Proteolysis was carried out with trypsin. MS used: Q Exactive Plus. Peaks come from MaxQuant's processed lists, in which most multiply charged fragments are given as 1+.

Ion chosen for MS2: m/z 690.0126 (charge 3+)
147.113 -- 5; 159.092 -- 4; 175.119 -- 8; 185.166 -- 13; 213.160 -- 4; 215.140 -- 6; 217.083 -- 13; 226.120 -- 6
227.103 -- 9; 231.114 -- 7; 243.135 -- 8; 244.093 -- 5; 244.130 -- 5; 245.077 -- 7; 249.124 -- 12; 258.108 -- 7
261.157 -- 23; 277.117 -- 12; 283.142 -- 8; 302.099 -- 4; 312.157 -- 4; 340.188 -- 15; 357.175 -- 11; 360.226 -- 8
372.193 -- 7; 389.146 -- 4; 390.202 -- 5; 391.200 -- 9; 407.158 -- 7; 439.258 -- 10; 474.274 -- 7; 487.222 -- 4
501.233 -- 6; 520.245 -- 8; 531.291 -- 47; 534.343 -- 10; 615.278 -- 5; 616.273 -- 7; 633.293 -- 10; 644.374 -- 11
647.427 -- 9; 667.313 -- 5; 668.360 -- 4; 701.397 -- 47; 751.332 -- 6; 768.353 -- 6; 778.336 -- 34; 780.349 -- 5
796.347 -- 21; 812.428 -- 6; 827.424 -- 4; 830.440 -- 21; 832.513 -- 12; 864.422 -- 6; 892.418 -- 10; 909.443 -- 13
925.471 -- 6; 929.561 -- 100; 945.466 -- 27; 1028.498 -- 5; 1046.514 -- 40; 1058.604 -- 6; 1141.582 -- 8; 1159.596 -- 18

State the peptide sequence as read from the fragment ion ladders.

A neutral mass of 2067.016 Da follows from the precursor at m/z 690.0126 with charge 3+.

In the y series, reading runs from the C-terminus and begins at water plus a proton (19.018):
y1 147.113: +128.095 = K
y2 261.157: +114.044 = N
y3 360.226: +99.069 = V
y4 474.274: +114.048 = N
y5 531.291: +57.017 = G
y6 644.374: +113.083 = L/I
y7 701.397: +57.023 = G
y8 830.440: +129.043 = E
y9 945.466: +115.026 = D
y10 1046.514: +101.048 = T
y11 1159.596: +113.082 = L/I
Remaining mass between the last y ion and MH+: 908.43 = a gap, left open

b fragments, read from the N-terminus, starting with one proton (1.007):
b2 277.117: +276.110 = a gap that may be E + F (this step gives no order)
b3 390.202: +113.085 = L/I
b5 633.293: +243.091 = a gap that may be D + Q, or E + N, or G + W (this step gives no order)
b6 796.347: +163.054 = Y
b7 909.443: +113.096 = L/I

Putting the steps together: [276.110 Da]L[243.091 Da]YLLTDEGLGNVNK. This is not a full sequence. Mass does not tell L from I, so L stands for either.

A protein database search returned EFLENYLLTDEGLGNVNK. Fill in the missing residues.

276.110 Da is EF, whose residues add up to 276.111.
243.091 Da is EN, whose residues add up to 243.086.
Calculated mass 2067.016 Da; observed 2067.016 Da.

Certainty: almost certain
Annotation: 147.113 = y1, 215.140 = int LT, 217.083 = int TD, 243.135 = int LE, 244.093 = int EN, 244.130 = y2-NH3, 245.077 = int DE, 249.124 = a2, 261.157 = y2, 277.117 = b2, 302.099 = int DEG, 357.175 = int LEN, 360.226 = y3, 372.193 = b3-H2O, 389.146 = int ENY-H2O, 390.202 = b3, 391.200 = int NYL, 407.158 = int ENY, 474.274 = y4, 501.233 = b4-H2O, 520.245 = int LENY, 531.291 = y5, 615.278 = b5-H2O, 633.293 = b5, 644.374 = y6, 701.397 = y7, 778.336 = b6-H2O, 796.347 = b6, 812.428 = y8-H2O, 830.440 = y8, 892.418 = b7-NH3, 909.443 = b7, 945.466 = y9, 1028.498 = y10-H2O, 1046.514 = y10, 1141.582 = y11-H2O, 1159.596 = y11